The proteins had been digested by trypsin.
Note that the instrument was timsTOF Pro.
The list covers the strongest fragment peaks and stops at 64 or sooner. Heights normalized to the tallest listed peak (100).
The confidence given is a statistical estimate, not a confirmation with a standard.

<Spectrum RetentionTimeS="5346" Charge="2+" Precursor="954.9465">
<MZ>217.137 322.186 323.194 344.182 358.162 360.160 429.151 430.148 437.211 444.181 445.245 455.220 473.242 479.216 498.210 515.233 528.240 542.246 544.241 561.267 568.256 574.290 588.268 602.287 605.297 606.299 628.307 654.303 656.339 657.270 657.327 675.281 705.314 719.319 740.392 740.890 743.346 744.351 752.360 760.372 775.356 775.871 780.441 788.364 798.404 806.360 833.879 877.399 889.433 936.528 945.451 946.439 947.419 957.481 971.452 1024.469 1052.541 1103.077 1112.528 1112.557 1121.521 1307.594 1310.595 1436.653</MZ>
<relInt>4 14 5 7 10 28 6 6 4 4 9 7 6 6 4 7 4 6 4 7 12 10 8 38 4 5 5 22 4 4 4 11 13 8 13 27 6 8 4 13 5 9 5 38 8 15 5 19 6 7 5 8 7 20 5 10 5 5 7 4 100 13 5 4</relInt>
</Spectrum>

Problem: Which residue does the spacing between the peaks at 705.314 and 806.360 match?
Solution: Subtraction gives 101.046, which matches the residue mass of threonine (T) (101.048).

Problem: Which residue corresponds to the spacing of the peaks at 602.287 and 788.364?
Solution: The gap amounts to 186.077; the matching residue is tryptophan (W) at residue mass 186.079.

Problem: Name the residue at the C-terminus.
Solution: That is arginine (R).

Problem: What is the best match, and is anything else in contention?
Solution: MIDIEWPFATHMDFR
Match confidence: 0.99
Could also be: nothing close

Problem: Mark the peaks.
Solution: 217.137 is a2; 322.186 is y2; 358.162 is internal DIE; 360.160 is b3; 437.211 is y3; 445.245 is a4; 473.242 is b4; 544.241 is internal DIEW; 561.267 is y9 2+; 568.256 is y4; 574.290 is a5; 602.287 is b5; 654.303 is y10 2+; 705.314 is y5; 760.372 is a6; 775.356 is y12 2+; 788.364 is b6; 806.360 is y6; 877.399 is y7; 889.433 is y14 2+; 946.439 is precursor-NH3 2+; 1024.469 is y8; 1121.521 is y9; 1307.594 is y10; 1436.653 is y11

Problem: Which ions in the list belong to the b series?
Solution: b3, b4, b5 and b6.